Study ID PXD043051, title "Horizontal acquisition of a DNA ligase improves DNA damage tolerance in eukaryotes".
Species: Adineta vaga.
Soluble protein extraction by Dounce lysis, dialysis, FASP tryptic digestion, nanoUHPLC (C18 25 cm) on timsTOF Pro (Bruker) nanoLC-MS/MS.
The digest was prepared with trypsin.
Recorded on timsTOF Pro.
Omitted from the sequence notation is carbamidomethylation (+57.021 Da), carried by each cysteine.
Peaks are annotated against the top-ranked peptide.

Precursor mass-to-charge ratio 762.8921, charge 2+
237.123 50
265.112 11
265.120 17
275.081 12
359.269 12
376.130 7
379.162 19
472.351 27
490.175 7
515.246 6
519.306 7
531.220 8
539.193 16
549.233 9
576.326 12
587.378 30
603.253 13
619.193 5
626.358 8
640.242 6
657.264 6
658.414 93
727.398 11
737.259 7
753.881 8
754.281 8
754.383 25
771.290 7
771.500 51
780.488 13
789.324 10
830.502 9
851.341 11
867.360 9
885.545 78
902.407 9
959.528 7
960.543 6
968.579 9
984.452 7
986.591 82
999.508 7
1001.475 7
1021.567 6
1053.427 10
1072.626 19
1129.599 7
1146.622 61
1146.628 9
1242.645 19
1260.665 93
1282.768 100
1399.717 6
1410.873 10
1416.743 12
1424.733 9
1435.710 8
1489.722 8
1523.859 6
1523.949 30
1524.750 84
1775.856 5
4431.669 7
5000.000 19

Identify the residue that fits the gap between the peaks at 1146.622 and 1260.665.
Observed difference: 114.043. Matching residue: asparagine (N). Residue mass: 114.043.

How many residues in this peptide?
The peptide has 13 residues.

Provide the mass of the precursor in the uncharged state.
Subtract 1.00728 from the m/z and multiply the result by 2: 1523.770 Da.

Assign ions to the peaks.
237.12 is a2 | 265.12 is b2 | 275.08 is int. NC | 359.27 is y3 | 376.13 is int. NCT | 379.16 is b3 | 472.35 is y4 | 490.18 is int. NCTN | 539.19 is b4 | 587.38 is y5 | 640.24 is b5 | 658.41 is y6 | 737.26 is b6-NH3 | 753.88 is parent-H2O++ | 754.28 is b6 | 754.38 is parent-NH3++ | 771.50 is y7 | 885.55 is y8 | 968.58 is y9-H2O | 986.59 is y9 | 1053.43 is b9 | 1129.60 is y10-NH3 | 1146.62 is y10 | 1242.65 is y11-H2O | 1260.67 is y11

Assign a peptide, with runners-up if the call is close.
TYNCTNLADLVLK
Match confidence: 99%

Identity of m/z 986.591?
You are looking at y9 at m/z 986.591, which corresponds to the last 9 residues (TNLADLVLK), charge 1+.